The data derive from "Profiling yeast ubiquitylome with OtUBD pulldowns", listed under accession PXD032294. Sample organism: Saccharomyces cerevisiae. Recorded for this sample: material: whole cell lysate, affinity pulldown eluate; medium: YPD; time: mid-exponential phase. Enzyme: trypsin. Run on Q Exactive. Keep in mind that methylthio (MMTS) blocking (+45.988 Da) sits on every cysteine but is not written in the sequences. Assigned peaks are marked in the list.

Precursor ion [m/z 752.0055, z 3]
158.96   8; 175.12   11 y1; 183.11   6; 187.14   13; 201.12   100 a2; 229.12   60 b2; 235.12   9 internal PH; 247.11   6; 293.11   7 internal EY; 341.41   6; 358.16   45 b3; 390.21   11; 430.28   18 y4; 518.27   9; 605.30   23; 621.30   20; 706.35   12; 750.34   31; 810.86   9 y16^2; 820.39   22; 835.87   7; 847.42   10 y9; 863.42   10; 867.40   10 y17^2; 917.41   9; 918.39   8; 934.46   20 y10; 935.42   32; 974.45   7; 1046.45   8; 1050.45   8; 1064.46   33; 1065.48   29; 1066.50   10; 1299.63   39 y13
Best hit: DLEYISSM[+15.9949]PHMSGTSGDAAIR 95%
Matched intensity: 51%
Bond coverage: 9 of 20
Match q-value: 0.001
Protein match: Uncharacterized protein TRE1 (TRE1, Q08919)
Protein positions: 164-184
Measured neutral mass: 2252.995 Da
Residues whose order the peaks leave open: D1-L2, S6-M8, P9-M11, G13-D17, A18-I20